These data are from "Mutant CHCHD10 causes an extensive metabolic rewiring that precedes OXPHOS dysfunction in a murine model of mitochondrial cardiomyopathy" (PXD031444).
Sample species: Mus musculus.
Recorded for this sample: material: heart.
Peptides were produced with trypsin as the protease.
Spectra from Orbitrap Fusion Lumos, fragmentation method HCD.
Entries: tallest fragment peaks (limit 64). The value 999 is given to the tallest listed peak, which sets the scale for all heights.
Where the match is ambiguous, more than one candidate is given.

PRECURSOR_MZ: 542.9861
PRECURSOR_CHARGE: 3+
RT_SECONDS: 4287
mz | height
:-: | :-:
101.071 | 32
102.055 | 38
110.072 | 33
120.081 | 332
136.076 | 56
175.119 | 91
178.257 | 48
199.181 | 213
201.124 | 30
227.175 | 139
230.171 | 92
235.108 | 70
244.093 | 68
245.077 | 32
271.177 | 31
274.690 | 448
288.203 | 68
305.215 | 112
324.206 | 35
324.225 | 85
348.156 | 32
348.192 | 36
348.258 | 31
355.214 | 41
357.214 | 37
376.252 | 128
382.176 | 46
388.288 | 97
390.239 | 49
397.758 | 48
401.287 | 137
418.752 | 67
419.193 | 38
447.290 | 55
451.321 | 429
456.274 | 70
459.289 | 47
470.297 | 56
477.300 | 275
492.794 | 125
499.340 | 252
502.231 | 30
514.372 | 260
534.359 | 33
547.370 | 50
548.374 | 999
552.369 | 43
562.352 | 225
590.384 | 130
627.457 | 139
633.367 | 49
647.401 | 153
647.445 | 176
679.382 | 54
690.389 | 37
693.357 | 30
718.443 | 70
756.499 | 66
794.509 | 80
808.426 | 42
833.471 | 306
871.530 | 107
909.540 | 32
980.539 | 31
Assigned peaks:
- y1 +K[+304.2071], 451.321
- y2 +P, 548.374
- y2^2, 274.690
- y3 +V, 647.445
- y3^2, 324.225
- b2 +LL, 227.175
- b3 +Y, 390.239
- b6 +AFA, 679.382
- b7 +E, 808.426
- a2, 199.181
- internal TV, 201.124
- internal YA, 235.108
- internal FAE, 348.156
- internal LYA, 348.192
- internal YAF, 382.176
- internal AFAE, 419.193
- imm. E, 102.055
- imm. F, 120.081
- imm. Y, 136.076
- whole tag, 305.215
ID: LLYAFAEATVPK[+304.2071]
Probability: 0.99
Modifications: a TMTpro tag on K12 | Molecular formula: C72[13C]7H124N14[15N]2O20